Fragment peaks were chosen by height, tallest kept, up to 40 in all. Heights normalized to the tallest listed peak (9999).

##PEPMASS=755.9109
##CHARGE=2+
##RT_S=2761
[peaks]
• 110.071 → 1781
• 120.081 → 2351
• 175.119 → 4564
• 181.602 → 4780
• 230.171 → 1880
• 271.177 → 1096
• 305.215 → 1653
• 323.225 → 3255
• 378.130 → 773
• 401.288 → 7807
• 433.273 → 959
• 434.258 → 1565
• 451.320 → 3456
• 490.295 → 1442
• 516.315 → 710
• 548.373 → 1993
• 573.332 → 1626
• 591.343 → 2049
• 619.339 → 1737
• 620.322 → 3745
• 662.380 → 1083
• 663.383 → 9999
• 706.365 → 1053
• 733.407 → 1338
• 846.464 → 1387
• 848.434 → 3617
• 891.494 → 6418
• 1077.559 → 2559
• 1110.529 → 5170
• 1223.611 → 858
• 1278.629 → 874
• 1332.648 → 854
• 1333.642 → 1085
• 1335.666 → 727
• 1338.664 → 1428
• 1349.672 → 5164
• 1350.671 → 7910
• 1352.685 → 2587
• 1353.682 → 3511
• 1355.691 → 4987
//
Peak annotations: 175.119 [y1 +R] | 401.288 [y3 +II] | 516.315 [y4 +D] | 663.383 [y5 +F] | 891.494 [y7 +ID] | 1077.559 [y9 +AD] | 434.258 [b1 +(tmtpro)-E] | 620.322 [b3 +AD] | 733.407 [b4 +I] | 848.434 [b5 +D] | 1110.529 [b7 +FD] | 1223.611 [b8 +I] | 271.177 [y2-NH3] | 378.130 [int. DFD] | 120.081 [immonium F] | 305.215 [intact tag]
Hits:
  (tmtpro)-EADIDFDIIR - 99%
Formula: C61[13C]7H108N14[15N]2O22 | Calculated mass: 1509.8000 Da | Precursor error: +4.8 ppm | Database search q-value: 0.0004 | Measured neutral mass: 1509.807 Da | Cleavage: one end was not made by the enzyme

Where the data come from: Sample organism: Mus musculus. Recorded for this sample: multiplex: pooled TMTpro-16plex channels of mixed experimental conditions. Protease for the digest: trypsin. The fragmentation method was HCD, and the measurements were made on Orbitrap Eclipse.